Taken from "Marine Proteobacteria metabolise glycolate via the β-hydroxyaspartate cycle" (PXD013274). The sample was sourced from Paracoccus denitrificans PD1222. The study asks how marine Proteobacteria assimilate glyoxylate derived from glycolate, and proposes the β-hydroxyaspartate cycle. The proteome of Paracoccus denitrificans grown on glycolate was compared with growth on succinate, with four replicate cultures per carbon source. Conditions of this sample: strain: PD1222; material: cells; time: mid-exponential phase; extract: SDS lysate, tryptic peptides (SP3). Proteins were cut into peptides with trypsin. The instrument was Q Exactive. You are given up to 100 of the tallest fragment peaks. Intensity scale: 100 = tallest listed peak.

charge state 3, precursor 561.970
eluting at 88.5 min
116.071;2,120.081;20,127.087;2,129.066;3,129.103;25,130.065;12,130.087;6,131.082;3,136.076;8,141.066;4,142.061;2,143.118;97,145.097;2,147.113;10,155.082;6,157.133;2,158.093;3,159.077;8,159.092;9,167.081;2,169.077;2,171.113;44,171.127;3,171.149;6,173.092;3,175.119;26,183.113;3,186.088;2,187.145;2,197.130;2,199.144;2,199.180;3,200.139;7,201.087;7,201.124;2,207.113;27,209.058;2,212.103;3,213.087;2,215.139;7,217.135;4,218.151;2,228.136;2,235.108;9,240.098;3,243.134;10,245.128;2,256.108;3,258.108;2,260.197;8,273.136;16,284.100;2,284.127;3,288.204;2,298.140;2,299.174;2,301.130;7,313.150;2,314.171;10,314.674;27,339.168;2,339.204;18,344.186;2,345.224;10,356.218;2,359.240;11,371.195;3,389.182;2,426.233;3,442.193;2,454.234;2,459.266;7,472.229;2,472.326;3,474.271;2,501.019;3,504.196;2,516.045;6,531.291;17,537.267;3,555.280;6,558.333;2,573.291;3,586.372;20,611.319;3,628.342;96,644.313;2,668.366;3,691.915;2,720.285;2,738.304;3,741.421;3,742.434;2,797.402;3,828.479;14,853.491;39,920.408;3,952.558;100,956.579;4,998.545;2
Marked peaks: a2 = 131.082, b2-H2O = 141.066, y1-NH3 = 158.093, b2 = 159.077, y1 = 175.119, b3-H2O = 212.103, int(PGE) = 284.127, y2 = 288.204, b4-H2O = 313.150, y6++ = 314.674, int(QIP) = 339.204, y3 = 345.224, int(ELL) = 356.218, int(LEQ) = 371.195, b5-H2O = 442.193, int(PGEGL) = 454.234, y4 = 474.271, y5 = 531.291, b6-H2O = 555.280, b6 = 573.291, y6-NH3 = 611.319, y6 = 628.342, b7-H2O = 668.366, y7 = 741.421, b8-H2O = 797.402, y9 = 998.545
Best candidate: GTATELLEQIPGEGLR
ID confidence: 0.99
Calculated mass: 1682.8839 Da; Share of listed intensity explained: 28%; Order taken from the database: G1-T2, A3-L6, E8-Q9